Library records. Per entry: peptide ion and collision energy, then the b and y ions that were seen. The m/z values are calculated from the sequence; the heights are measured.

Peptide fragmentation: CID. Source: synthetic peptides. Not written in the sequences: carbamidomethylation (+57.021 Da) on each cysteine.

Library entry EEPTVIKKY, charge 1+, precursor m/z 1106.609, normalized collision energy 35
> 977.567 4 "y_8"
> 925.535 2 "b_8"
> 848.524 1 "y_7"
> 797.440 2 "b_7"
> 751.471 1 "y_6"
> 669.345 1 "b_6"
> 650.424 21 "y_5"
> 556.261 1 "b_5"
> 551.355 1 "y_4"
> 457.193 100 "b_4"
> 438.271 1 "y_3"
> 356.145 4 "b_3"
> 310.176 1 "y_2"

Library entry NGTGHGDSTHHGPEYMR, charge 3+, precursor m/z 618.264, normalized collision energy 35
> 1127.505 2 "y_9"
> 1026.457 7 "y_8"
> 964.387 32 "b_10"
> 889.398 22 "y_7"
> 841.360 5 "y_15^2"
> 827.328 2 "b_9"
> 790.837 81 "y_14^2"
> 774.317 8 "b_15^2"
> 762.326 44 "y_13^2"
> 752.340 79 "y_6"
> 726.280 4 "b_8"
> 695.318 41 "y_5"
> 693.796 30 "y_12^2"
> 692.785 7 "b_14^2"
> 665.286 22 "y_11^2"
> 639.248 18 "b_7"
> 607.772 75 "y_10^2"
> 598.265 39 "y_4"
> 579.737 87 "b_12^2"
> 564.256 18 "y_9^2"
> 551.226 22 "b_11^2"
> 524.221 10 "b_6"
> 513.732 13 "y_8^2"
> 469.223 11 "y_3"
> 467.200 14 "b_5"
> 445.203 100 "y_7^2"
> 414.168 31 "b_9^2"
> 273.119 9 "b_3"
> 262.614 2 "b_6^2"
> 234.104 2 "b_5^2"

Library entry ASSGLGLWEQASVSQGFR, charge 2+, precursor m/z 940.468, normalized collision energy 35
> 1808.893 1 "y_17"
> 1705.818 9 "b_17"
> 1634.828 1 "y_15"
> 1577.807 1 "y_14"
> 1558.750 2 "b_16"
> 1501.728 9 "b_15"
> 1464.723 26 "y_13"
> 1407.702 10 "y_12"
> 1373.670 8 "b_14"
> 1294.617 74 "y_11"
> 1286.638 29 "b_13"
> 1187.569 10 "b_12"
> 1108.538 55 "y_10"
> 1100.537 21 "b_11"
> 1029.500 11 "b_10"
> 979.496 37 "y_9"
> 904.950 2 "y_17^2"
> 901.441 10 "b_9"
> 861.434 19 "y_16^2"
> 851.437 37 "y_8"
> 817.918 9 "y_15^2"
> 789.407 4 "y_14^2"
> 780.400 57 "y_7"
> 772.399 11 "b_8"
> 732.865 2 "y_13^2"
> 704.354 1 "y_12^2"
> 693.368 25 "y_6"
> 647.812 2 "y_11^2"
> 594.299 100 "y_5"
> 586.320 9 "b_7"
> 507.267 11 "y_4"
> 490.251 3 "y_9^2"
> 473.235 2 "b_6"
> 416.214 3 "b_5"
> 379.209 12 "y_3"
> 322.187 2 "y_2"
> 303.130 1 "b_4"

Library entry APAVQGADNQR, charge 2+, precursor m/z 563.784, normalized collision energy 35
> 1055.523 1 "y_10"
> 958.470 19 "y_9"
> 952.448 2 "b_10"
> 887.433 26 "y_8"
> 824.390 2 "b_9"
> 788.365 67 "y_7"
> 710.347 11 "b_8"
> 660.306 100 "y_6"
> 603.284 13 "y_5"
> 595.320 4 "b_7"
> 532.247 15 "y_4"
> 528.265 52 "y_10^2"
> 524.283 4 "b_6"
> 479.739 4 "y_9^2"
> 467.261 24 "b_5"
> 444.220 4 "y_8^2"
> 417.220 20 "y_3"
> 394.686 5 "y_7^2"
> 339.203 23 "b_4"
> 330.657 1 "y_6^2"
> 303.178 3 "y_2"
> 240.134 17 "b_3"
> 175.119 1 "y_1"
> 169.097 7 "b_2"

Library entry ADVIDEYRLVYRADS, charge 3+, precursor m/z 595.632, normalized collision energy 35
> 1271.638 1 "y_10"
> 1174.610 1 "b_10"
> 1075.542 4 "b_9"
> 979.532 1 "y_8"
> 962.458 2 "b_8"
> 857.426 7 "y_14^2"
> 840.423 5 "b_14^2"
> 823.431 5 "y_7"
> 806.357 1 "b_7"
> 799.912 66 "y_13^2"
> 782.910 1 "b_13^2"
> 750.378 57 "y_12^2"
> 747.391 7 "b_12^2"
> 710.347 5 "y_6"
> 693.836 100 "y_11^2"
> 669.340 2 "b_11^2"
> 643.293 2 "b_6"
> 636.323 9 "y_10^2"
> 611.278 22 "y_5"
> 587.809 5 "b_10^2"
> 571.801 6 "y_9^2"
> 538.275 11 "b_9^2"
> 514.251 2 "b_5"
> 490.270 5 "y_8^2"
> 481.733 11 "b_8^2"
> 448.215 1 "y_4"
> 412.219 2 "y_7^2"
> 399.224 6 "b_4"
> 355.677 1 "y_6^2"
> 306.143 1 "y_5^2"
> 292.114 1 "y_3"
> 286.140 11 "b_3"
> 224.611 1 "y_4^2"
> 221.077 1 "y_2"
> 187.071 3 "b_2"

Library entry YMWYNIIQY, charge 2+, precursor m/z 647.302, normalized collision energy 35
> 1112.523 47 "b_8"
> 999.493 23 "y_7"
> 984.465 33 "b_7"
> 871.381 100 "b_6"
> 813.414 5 "y_6"
> 758.297 10 "b_5"
> 536.308 12 "y_4"
> 481.190 10 "b_3"
> 423.224 40 "y_3"
> 310.140 27 "y_2"
> 295.111 20 "b_2"
> 182.081 4 "y_1"

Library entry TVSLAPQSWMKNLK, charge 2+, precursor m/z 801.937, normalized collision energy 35
> 1501.820 1 "y_13"
> 1456.762 4 "b_13"
> 1402.751 5 "y_12"
> 1343.678 1 "b_12"
> 1315.719 2 "y_11"
> 1229.635 2 "b_11"
> 1202.635 19 "y_10"
> 1131.598 100 "y_9"
> 1101.540 1 "b_10"
> 1034.545 2 "y_8"
> 970.499 1 "b_9"
> 906.487 7 "y_7"
> 819.455 3 "y_6"
> 784.420 16 "b_8"
> 751.413 4 "y_13^2"
> 728.884 3 "b_13^2"
> 701.879 29 "y_12^2"
> 697.388 1 "b_7"
> 672.342 2 "b_12^2"
> 658.363 9 "y_11^2"
> 633.375 5 "y_5"
> 615.321 2 "b_11^2"
> 601.821 12 "y_10^2"
> 569.329 2 "b_6"
> 566.303 23 "y_9^2"
> 517.776 1 "y_8^2"
> 502.335 4 "y_4"
> 472.277 5 "b_5"
> 401.239 2 "b_4"
> 374.240 4 "y_3"
> 288.155 2 "b_3"
> 260.197 1 "y_2"

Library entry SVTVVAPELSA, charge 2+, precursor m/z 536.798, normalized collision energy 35
> 985.556 1 "y_10"
> 983.541 1 "b_10"
> 896.509 5 "b_9"
> 886.488 2 "y_9"
> 785.440 1 "y_8"
> 783.425 2 "b_8"
> 686.372 11 "y_7"
> 654.382 1 "b_7"
> 587.304 100 "y_6"
> 557.329 23 "b_6"
> 516.266 38 "y_5"
> 486.292 64 "b_5"
> 419.214 1 "y_4"
> 387.224 7 "b_4"
> 290.171 1 "y_3"
> 288.155 1 "b_3"
> 187.108 1 "b_2"
> 177.087 1 "y_2"

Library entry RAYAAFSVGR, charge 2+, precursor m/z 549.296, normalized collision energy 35
> 941.484 100 "y_9"
> 923.473 58 "b_9"
> 870.447 58 "y_8"
> 866.452 55 "b_8"
> 767.383 48 "b_7"
> 707.383 26 "y_7"
> 680.352 38 "b_6"
> 636.346 23 "y_6"
> 565.309 15 "y_5"
> 533.283 25 "b_5"
> 462.246 11 "b_4"
> 462.240 11 "b_9^2"
> 435.727 2 "y_8^2"
> 418.241 11 "y_4"
> 391.209 4 "b_3"
> 384.195 2 "b_7^2"
> 331.209 8 "y_3"
> 318.677 1 "y_6^2"
> 267.145 1 "b_5^2"
> 232.140 5 "y_2"
> 228.146 4 "b_2"
> 175.119 16 "y_1"